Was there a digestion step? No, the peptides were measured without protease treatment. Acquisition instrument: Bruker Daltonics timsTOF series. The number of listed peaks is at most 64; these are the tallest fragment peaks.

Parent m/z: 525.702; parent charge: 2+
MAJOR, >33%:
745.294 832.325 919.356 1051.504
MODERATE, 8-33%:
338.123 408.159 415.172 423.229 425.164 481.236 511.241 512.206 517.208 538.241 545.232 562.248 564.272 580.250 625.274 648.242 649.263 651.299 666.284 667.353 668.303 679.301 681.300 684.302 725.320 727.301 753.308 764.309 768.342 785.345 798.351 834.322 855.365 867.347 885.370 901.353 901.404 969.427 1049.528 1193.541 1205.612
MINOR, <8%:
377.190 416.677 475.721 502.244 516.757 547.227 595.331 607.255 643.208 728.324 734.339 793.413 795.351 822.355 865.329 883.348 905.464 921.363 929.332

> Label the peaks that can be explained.
919.356,y8
745.294,y6
832.325,y7
580.250,internal PCHIE
855.365,y8-CH4SO
545.232,y4
681.300,y6-CH4SO
648.242,y5
901.353,y8-H2O
338.123,internal PCH
867.347,b8-H2O
481.236,y4-CH4SO

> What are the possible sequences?
MSSPCHIEM(ox)
Confidence in the match: 99%